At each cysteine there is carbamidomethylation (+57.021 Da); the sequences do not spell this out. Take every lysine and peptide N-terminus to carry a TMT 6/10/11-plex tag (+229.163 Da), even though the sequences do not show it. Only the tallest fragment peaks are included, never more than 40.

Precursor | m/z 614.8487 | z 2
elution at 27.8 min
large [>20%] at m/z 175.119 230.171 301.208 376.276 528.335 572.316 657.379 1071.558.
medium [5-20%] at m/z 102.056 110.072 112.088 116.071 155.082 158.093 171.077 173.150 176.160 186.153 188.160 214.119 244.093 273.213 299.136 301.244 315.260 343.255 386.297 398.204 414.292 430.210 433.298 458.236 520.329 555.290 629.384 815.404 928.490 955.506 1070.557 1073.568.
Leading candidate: AINEPSNVR (high)
PTMs: only the fixed ones; Formula: C49[13C]4H90N15[15N]O17; Calculated mass: 1227.6774 Da; Precursor mass error: +4.4 ppm; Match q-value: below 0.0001; Protein: Uncharacterized protein C4orf54 homolog (E0CYV9); Residues: 517-525
Annotation: 102.06 immonium E, 112.09 immonium R-NH3, 158.09 y1-NH3, 175.12 y1, 214.12 int NV, 230.17 whole tag, 244.09 int NE, 273.21 a1, 299.14 int PSN, 301.21 b1, 386.30 a2, 398.20 int PSNV, 414.29 b2, 458.24 y4-NH3, 528.34 b3, 555.29 y5-NH3, 572.32 y5, 629.38 a4, 657.38 b4, 815.40 y7, 928.49 y8, 955.51 b7

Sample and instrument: The specimen is from Mus musculus. Sample details: material: skeletal muscle. Cleaved with trypsin. The experiment used Q Exactive HF as its mass spectrometer.